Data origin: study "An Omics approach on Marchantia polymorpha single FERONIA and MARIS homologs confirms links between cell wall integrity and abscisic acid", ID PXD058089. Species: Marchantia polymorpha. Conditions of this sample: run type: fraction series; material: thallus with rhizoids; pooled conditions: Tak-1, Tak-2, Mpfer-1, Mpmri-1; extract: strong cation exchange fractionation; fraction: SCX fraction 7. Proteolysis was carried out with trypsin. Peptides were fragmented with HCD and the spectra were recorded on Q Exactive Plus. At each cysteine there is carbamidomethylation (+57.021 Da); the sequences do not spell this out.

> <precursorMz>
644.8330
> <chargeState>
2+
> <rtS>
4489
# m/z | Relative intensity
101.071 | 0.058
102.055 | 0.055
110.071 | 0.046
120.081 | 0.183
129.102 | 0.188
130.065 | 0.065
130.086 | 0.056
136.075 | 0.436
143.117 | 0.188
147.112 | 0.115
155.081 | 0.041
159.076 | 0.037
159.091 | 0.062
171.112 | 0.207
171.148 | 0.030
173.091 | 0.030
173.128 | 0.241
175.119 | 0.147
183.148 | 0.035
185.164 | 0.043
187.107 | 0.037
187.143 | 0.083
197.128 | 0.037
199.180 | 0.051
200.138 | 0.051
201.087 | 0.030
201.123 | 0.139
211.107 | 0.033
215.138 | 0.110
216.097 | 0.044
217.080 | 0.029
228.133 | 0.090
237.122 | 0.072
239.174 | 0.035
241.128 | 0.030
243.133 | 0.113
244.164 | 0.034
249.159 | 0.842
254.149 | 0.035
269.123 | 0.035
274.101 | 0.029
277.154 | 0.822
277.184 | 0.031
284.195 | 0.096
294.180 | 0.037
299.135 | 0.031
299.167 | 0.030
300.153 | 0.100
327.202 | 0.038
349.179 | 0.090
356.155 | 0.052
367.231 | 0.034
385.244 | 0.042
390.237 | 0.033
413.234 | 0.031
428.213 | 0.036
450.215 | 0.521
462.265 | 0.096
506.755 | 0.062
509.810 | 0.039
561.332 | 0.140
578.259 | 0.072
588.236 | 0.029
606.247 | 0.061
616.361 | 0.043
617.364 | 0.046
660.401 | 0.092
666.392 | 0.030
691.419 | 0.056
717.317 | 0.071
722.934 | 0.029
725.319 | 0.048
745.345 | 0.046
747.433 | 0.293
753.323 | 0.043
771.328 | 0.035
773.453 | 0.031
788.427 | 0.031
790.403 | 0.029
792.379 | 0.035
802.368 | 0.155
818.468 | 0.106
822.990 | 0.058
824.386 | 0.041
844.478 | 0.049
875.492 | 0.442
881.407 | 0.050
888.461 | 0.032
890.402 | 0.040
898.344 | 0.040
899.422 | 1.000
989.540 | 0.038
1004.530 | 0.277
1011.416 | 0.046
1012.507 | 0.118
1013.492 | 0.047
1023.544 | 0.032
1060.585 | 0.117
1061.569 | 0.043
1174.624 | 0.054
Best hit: YIIPGGSSGYFK (prob. 0.99)
Molecular formula: C62H89N13O17
Monoisotopic mass: 1287.6499 Da
Matched intensity: 45%
Bonds covered: 6 of 11
Neutral mass: 1287.651 Da
Residues the ladder does not order: Y1-I2, G6-Y10
Peak annotations: 120.081 [immonium F] | 129.102 [y1-18] | 130.086 [y1-17] | 136.075 [immonium Y] | 147.112 [y1] | 155.081 [internal PG] | 249.159 [a2] | 277.154 [b2] | 294.180 [y2] | 299.135 [internal PGGS] | 390.237 [b3] | 450.215 [y9^2+] | 506.755 [y10^2+] | 745.345 [y7] | 802.368 [y8] | 881.407 [y9-18] | 899.422 [y9] | 1012.507 [y10]
Further peaks fit a co-eluting peptide: LGLEGASVVISSR/2 at m/z 644.37, with 171.112 [b2] | 175.119 [y1] | 284.195 [b3] | 349.179 [y3] | 462.265 [y4] | 561.332 [y5] | 660.401 [y6] | 747.433 [y7] | 818.468 [y8] | 875.492 [y9] | 1004.530 [y10]